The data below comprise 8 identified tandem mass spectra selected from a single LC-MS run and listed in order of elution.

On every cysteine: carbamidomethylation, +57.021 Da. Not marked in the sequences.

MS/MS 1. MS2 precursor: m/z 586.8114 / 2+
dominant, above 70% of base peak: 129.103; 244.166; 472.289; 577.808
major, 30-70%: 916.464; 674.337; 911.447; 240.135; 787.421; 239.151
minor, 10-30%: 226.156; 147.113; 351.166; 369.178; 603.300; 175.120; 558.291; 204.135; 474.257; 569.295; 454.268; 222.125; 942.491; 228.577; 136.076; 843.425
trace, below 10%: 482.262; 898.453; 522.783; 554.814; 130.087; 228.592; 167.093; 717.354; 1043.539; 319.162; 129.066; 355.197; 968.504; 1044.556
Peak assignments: y_1-H2O 129.103 | y_1-NH3 130.087 | y_1 147.113 | y_2-H2O 226.156 | b_2-H2O 239.151 | b_2-NH3 240.135 | y_2 244.166 | y_3-H2O 355.197 | b_3-NH3 369.178 | y_4 474.257 | b_4-NH3 482.262 | y_9++ 522.783 | precursor-H2O++ 577.808 | y_5 603.300 | y_6 674.337 | y_7 787.421 | y_8-H2O 898.453 | b_8-H2O 911.447 | y_8 916.464 | y_9 1044.556
Rank 1: QKELAETEPK
Conf.: firm, 99%
Modifications: none | Precursor error: -0.2 ppm | Matched intensity: 70% | Bond coverage: 8 of 9 | Protein's organism: Homo sapiens | Neutral mass: 1171.608 Da | Residues whose order the peaks leave open: T7-E8

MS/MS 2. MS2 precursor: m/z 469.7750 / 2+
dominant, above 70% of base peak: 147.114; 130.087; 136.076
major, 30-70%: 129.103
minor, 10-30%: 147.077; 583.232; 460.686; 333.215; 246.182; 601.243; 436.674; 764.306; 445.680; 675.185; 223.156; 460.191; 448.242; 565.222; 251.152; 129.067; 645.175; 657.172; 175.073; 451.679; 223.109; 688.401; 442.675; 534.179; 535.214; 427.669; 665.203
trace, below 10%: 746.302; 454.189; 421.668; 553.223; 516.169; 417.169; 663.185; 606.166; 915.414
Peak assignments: y_1-H2O 129.103 | y_1-NH3 130.087 | y_1 147.114 | a_2 223.156 | b_2 251.152 | y_6 688.401
Rank 1: HLLATQQK
Conf.: good, 85%
Close rivals: something else (speculative, 15%)
Modifications: none | Precursor error: +1.0 ppm | Matched intensity: 34% | Bond coverage: 2 of 7 | Protein's organism: Homo sapiens | Neutral mass: 937.535 Da | Residues whose order the peaks leave open: H1-L2, L3-Q7

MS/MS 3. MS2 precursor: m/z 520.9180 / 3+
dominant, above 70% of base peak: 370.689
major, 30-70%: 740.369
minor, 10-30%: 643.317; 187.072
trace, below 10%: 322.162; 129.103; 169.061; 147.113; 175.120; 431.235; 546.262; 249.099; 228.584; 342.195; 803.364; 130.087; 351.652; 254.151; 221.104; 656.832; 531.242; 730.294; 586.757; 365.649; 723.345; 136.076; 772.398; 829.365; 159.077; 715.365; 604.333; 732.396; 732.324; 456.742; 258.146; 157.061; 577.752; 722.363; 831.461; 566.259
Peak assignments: y_1-H2O 129.103 | y_1-NH3 130.087 | y_1 147.113 | a_2 221.104 | b_2 249.099 | y_2-H2O 258.146 | b_6++ 365.649 | b_10-H2O++ 577.752 | b_10++ 586.757 | y_5 604.333 | y_11++ 656.832 | y_6-NH3 715.365 | b_6 730.294 | y_6 732.396 | b_7 829.365 | y_7 831.461
Rank 1: (-17.03)-QHDQTHVQSQLEK
Conf.: good, 90%
Modifications: cyclisation to pyroglutamate on the N-terminus | Precursor error: -0.4 ppm | Matched intensity: 15% | Bond coverage: 6 of 12 | Protein's organism: Homo sapiens | Neutral mass: 1559.732 Da | Residues whose order the peaks leave open: Q1-H2, D3-H6, S9-Q10, L11-E12
Probable co-eluting peptide: EGIPPDQQR, 2+, precursor 520.26. Ions: y_1 175.120 | b_2 187.072 | y_3 431.235 | y_4 546.262 | y_5 643.317 | y_6 740.369

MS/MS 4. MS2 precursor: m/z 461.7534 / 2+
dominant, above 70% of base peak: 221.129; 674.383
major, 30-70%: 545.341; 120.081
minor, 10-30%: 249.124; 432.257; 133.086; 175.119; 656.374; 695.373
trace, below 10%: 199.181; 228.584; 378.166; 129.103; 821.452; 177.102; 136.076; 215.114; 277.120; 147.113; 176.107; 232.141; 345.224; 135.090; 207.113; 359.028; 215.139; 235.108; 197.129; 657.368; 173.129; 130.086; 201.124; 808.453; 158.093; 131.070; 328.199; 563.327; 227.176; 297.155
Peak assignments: imm(F) 120.081 | y_1-NH3 158.093 | int. IS-CO 173.129 | y_1 175.119 | int. IS 201.124 | y_2-NH3 215.114 | a_2 221.129 | y_2 232.141 | b_2 249.124 | int. FE 277.120 | y_3-NH3 328.199 | y_3 345.224 | b_3 378.166 | y_4 432.257 | y_5 545.341 | y_6-H2O 656.374 | y_6 674.383 | y_7 821.452
Rank 1: TFEISIGR
Conf.: firm, 99%
Modifications: none | Precursor error: +0.3 ppm | Matched intensity: 77% | Bond coverage: 7 of 7 | Protein's organism: Homo sapiens | Neutral mass: 921.492 Da | Residues whose order the peaks leave open: none

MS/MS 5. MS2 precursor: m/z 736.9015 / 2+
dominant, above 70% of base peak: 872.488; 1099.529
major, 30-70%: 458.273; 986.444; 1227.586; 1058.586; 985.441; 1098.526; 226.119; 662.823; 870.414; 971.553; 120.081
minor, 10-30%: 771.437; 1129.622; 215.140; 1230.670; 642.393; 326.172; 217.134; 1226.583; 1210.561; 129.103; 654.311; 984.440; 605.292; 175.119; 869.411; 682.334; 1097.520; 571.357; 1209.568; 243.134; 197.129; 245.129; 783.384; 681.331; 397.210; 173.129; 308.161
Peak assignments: y_1 175.119 | int. PV 197.129 | a_2 215.140 | b_2 243.134 | b_3-H2O 326.172 | b_4-H2O 397.210 | y_4 458.273 | y_5 571.357 | y_6 642.393 | y_7 771.437 | y_8 872.488 | y_9 971.553 | y_10 1058.586 | y_11 1129.622 | y_12 1230.670
Rank 1: ELTASVTEAIPVSR
Conf.: firm, 99%
Modifications: none | Precursor error: +0.2 ppm | Matched intensity: 41% | Bond coverage: 10 of 13 | Protein's organism: Homo sapiens | Neutral mass: 1471.788 Da | Residues whose order the peaks leave open: E1-L2, P11-S13
Probable co-eluting peptide: FPQLDSTSFANSR, 2+, precursor 735.36. Ions: b_2 245.129 | y_6 681.331 | y_8 869.411 | y_9 984.440 | y_10 1097.520

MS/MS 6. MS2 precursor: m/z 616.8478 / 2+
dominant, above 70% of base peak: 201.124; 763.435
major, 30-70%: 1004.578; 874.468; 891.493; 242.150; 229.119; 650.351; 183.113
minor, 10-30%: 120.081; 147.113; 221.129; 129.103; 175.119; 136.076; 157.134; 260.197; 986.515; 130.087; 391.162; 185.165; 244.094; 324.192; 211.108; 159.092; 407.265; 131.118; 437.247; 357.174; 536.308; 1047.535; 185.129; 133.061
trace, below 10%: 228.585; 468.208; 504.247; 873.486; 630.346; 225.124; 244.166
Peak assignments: imm(F) 120.081 | y_1-H2O 129.103 | y_1-NH3 130.087 | y_1 147.113 | a_2 201.124 | b_2-H2O 211.108 | b_2 229.119 | int. LQ 242.150 | int. NE 244.094 | y_2 260.197 | b_3-H2O 324.192 | int. LNE 357.174 | int. NEF 391.162 | y_3 407.265 | y_7-H2O++ 437.247 | int. LNEF 504.247 | y_4 536.308 | y_5 650.351 | y_6 763.435 | y_7-H2O 873.486 | y_7-NH3 874.468 | y_7 891.493 | y_8 1004.578
Rank 1: EVLQLNEFLK
Conf.: firm, 99%
Modifications: none | Precursor error: -0.2 ppm | Matched intensity: 73% | Bond coverage: 8 of 9 | Protein's organism: Homo sapiens | Neutral mass: 1231.681 Da | Residues whose order the peaks leave open: E1-V2

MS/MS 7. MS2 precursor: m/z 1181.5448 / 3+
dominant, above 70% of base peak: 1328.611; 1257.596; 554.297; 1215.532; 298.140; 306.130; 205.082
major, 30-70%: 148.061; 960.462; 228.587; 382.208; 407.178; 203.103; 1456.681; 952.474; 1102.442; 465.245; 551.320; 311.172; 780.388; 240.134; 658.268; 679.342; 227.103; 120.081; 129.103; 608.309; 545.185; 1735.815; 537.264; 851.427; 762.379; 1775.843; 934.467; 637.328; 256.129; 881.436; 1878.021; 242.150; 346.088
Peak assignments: imm(F) 120.081 | y_1 148.061 | y_2 205.082 | int. APA 240.134 | int. LAG 242.150 | int. PEA 298.140 | y_3 306.130 | int. APAA 311.172 | b_3 346.088 | int. PAAAA 382.208 | y_4 407.178 | int. PEAPAA 537.264 | y_11 960.462 | b_9 1102.442 | b_10 1215.532 | y_14 1257.596 | b_11 1328.611 | b_12 1456.681
Rank 1: DDDFGKYNFLLQEDGDLAGATPEAPAAAATATTGE
Conf.: good, 90%
Modifications: none | Precursor error: +3.3 ppm | Matched intensity: 53% | Bond coverage: 11 of 34 | Protein's organism: Homo sapiens | Neutral mass: 3541.613 Da | Residues whose order the peaks leave open: F4-F9, E13-T21, P22-A24, P25-A31

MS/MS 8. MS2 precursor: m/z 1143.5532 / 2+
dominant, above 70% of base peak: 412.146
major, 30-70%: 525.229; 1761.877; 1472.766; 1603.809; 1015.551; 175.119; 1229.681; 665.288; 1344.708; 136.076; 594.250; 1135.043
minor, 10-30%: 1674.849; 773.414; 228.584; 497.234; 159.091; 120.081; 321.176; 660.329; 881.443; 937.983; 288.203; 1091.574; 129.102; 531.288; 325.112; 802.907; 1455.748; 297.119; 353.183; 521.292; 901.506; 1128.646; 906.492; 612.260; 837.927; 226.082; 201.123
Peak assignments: y_1 175.119 | int. IS 201.123 | b_2 226.082 | y_2 288.203 | b_3 297.119 | b_4 412.146 | a_5 497.234 | b_5 525.229 | y_4 531.288 | b_6-H2O 594.250 | b_6 612.260 | y_5 660.329 | b_7-H2O 665.288 | y_6 773.414 | y_14++ 837.927 | y_15++ 881.443 | y_7 901.506 | y_16++ 937.983 | y_8 1015.551 | precursor-NH3++ 1135.043 | y_10 1229.681 | y_11 1344.708 | y_12-NH3 1455.748 | y_12 1472.766 | y_13 1603.809 | y_14 1674.849 | y_15 1761.877
Rank 1: (-17.03)-QNADISAMQDTINKLENELR
Conf.: firm, 99%
Modifications: cyclisation to pyroglutamate on the N-terminus | Precursor error: -1.7 ppm | Matched intensity: 75% | Bond coverage: 16 of 19 | Protein's organism: Homo sapiens | Neutral mass: 2285.092 Da | Residues whose order the peaks leave open: Q1-N2, T11-I12, N17-E18

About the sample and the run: Species of origin: Homo sapiens. The study characterises the protein content of stress granules in a neural human cell model carrying wild-type FUS or the ALS-linked FUS P525L mutant. Stress granules induced by arsenite were immunoprecipitated through GFP-tagged G3BP1, with beads-only controls, in triplicate. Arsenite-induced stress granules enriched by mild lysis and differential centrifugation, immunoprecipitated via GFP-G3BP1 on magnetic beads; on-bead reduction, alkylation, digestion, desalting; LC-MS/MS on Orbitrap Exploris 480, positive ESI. Sample conditions: material: stress granule immunoprecipitate; genotype: FUS P525L; treatment: anti-GFP pull-down (GFP-G3BP1); stress: sodium arsenite 0.5 mM. Proteins were digested with trypsin. Measured on Orbitrap Exploris 480 (HCD).